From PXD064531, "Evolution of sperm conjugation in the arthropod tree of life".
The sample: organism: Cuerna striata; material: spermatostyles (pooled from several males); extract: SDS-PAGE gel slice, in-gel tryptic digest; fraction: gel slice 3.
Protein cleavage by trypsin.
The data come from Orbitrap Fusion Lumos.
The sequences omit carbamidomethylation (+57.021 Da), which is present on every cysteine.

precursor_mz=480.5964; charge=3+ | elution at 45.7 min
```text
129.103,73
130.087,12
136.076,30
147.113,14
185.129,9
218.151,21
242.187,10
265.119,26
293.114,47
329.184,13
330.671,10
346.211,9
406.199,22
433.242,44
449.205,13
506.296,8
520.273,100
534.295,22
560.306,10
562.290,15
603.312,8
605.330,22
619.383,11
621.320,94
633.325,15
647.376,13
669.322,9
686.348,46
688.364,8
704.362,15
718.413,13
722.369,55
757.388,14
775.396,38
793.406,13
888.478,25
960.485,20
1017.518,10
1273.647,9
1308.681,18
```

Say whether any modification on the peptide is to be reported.
No, none to report.

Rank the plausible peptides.
IKYELATTSSQAK (confidence 99%)

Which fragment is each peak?
y1-H2O = 129.103, y1-NH3 = 130.087, Y immonium = 136.076, y1 = 147.113, internal LA = 185.129, y2 = 218.151, b2 = 242.187, internal YE-CO = 265.119, internal YE = 293.114, y3-NH3 = 329.184, y3 = 346.211, internal YEL = 406.199, y4 = 433.242, a4 = 506.296, y5 = 520.273, b4 = 534.295, y6-H2O = 603.312, a5 = 619.383, y6 = 621.320, b5 = 647.376, y7-H2O = 704.362, b6 = 718.413, y7 = 722.369, y8-H2O = 775.396, y8 = 793.406, y9-H2O = 888.478, y10-H2O = 1017.518, y12-H2O = 1308.681

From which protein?
Peptidase M16 C-terminal domain-containing protein (g.27847, A0A1B6FJM8, Cuerna arida), residues 104 to 116; it is shared, with other genes numbering 1.